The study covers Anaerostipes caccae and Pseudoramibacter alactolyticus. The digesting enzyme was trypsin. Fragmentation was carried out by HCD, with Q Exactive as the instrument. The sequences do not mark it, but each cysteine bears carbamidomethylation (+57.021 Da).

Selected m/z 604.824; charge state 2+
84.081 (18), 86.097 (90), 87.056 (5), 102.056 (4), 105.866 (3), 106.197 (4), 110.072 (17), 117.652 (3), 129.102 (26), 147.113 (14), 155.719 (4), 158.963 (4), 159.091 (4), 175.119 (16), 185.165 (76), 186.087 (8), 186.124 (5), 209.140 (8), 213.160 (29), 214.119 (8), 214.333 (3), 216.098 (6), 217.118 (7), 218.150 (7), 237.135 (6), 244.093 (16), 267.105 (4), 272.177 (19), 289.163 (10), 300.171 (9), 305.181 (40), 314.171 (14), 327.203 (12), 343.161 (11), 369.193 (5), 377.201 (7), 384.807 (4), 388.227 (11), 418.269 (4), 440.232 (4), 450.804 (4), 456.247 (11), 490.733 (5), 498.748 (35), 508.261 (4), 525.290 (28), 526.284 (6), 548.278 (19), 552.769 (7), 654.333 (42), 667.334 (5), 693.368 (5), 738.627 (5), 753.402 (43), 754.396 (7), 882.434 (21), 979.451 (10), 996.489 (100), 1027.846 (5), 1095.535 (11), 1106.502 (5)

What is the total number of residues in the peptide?
10 residues.

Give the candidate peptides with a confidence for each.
{"IVNEVEHVNR": 0.99}

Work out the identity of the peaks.
ion	m/z
y1	175.119
y2	289.163
y3	388.227
y4	525.290
y5	654.333
y6	753.402
y6^2	377.201
y8	996.489
y8^2	498.748
y9^2	548.278
b2	213.160
b3	327.203
b4	456.247
y4-NH3	508.261
b6-NH3	667.334
a2	185.165
VN-CO internal	186.124
HV-CO internal	209.140
VN internal	214.119
NE-CO internal	216.098
HV internal	237.135
NE internal	244.093
VNE internal	343.161
immonium L/I	86.097
immonium N	87.056
immonium E	102.056
immonium H	110.072

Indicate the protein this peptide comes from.
GMP synthase [glutamine-hydrolyzing] (guaA, B0MFA5, Anaerostipes caccae), residues 488 to 497.

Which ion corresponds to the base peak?
The ion observed at m/z 996.489 is y8. It represents the last 8 residues (NEVEHVNR), charge 1+.